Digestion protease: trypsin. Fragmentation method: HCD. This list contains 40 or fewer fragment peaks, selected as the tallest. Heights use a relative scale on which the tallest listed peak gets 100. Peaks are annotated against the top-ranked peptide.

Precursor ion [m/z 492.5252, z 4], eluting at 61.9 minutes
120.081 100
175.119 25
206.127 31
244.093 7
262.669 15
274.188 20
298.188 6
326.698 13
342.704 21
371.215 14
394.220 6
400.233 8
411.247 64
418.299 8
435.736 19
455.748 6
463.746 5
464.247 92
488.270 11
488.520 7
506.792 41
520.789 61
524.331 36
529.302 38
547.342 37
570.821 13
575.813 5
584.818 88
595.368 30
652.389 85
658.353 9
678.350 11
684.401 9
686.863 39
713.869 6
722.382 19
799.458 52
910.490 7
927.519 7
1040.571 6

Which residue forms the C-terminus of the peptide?
Arginine, written R.

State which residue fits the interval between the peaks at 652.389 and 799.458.
They sit 147.069 apart, and that matches phenylalanine (F) (residue mass 147.068).

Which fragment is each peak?
120.081: immonium F; 175.119: y1; 206.127: y3(2+); 244.093: GEG internal; 262.669: y4(2+); 274.188: y2; 298.188: y5(2+); 326.698: y6(2+); 342.704: b3(2+); 371.215: b4(2+); 394.220: y3-NH3; 400.233: y7(2+); 411.247: y3; 418.299: b1; 435.736: b5(2+); 455.748: y8-NH3(2+); 464.247: b6(2+); 488.270: p-NH3(4+); 488.520: p-NH3(4+) 13C; 520.789: b7(2+); 524.331: y4; 547.342: b2; 575.813: b8-H2O(2+); 584.818: b8(2+); 595.368: y5; 652.389: y6; 658.353: b9(2+); 678.350: b10-NH3(2+); 684.401: b3; 686.863: b10(2+); 713.869: b11-NH3(2+); 722.382: b11(2+); 799.458: y7; 910.490: y8-NH3; 927.519: y8; 1040.571: b7

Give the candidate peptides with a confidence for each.
(+304.21)-LEHGEGLQFGAIHVR - firm, 99%